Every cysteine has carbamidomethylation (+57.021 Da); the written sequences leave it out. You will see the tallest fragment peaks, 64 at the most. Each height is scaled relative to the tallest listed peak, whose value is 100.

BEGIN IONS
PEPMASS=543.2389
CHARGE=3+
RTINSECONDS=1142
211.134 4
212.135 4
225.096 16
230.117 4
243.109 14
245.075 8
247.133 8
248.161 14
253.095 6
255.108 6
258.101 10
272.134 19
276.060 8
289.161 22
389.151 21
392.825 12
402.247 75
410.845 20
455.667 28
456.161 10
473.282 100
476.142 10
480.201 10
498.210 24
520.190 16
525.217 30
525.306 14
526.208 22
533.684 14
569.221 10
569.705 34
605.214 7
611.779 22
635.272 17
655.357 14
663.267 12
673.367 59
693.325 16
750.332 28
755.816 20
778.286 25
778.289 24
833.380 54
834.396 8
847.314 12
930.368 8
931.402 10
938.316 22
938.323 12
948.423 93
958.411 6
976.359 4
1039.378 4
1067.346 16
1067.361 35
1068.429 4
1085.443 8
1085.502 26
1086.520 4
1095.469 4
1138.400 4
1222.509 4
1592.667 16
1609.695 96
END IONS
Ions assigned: 289.161 (y2 +NR); 402.247 (y3 +I); 473.282 (y4 +A); 673.367 (y6 +EA); 833.380 (y7 +C); 948.423 (y8 +D); 611.779 (y10++ +HH); 750.332 (y12++ +NY); 243.109 (b2 +QN); 272.134 (y2-NH3); 655.357 (y6-H2O); 931.402 (y8-NH3); 225.096 (b2-H2O); 389.151 (b3-NH3); 525.217 (b4-H2O); 526.208 (b4-NH3); 663.267 (b5-NH3); 778.289 (b6-NH3); 938.323 (b7-NH3); 1067.361 (b8-NH3); 533.684 (b8-H2O++); 1138.400 (b9-NH3); 569.221 (b9-H2O++); 569.705 (b9-NH3++); 605.214 (b10-NH3++); 253.095 (int(HD))
Shortlist: {"QNYHHDCEAAINR": 0.99}
Modified residues: only the fixed ones; Elemental formula: C66H98N24O23S; Share of listed intensity explained: 59%; Backbone bonds with an ion: 9 of 12; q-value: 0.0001

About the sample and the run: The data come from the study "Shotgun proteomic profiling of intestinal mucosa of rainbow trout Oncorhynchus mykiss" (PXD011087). Sampled organism(s): Oncorhynchus mykiss. Recorded for this sample: material: posterior intestinal mucosa; treatment: Yersinia ruckeri biotype 1 (CSF007-82) bath exposure; time: 3 days post exposure; extract: FASP tryptic digest. Protein cleavage by trypsin. Spectra from TripleTOF 5600.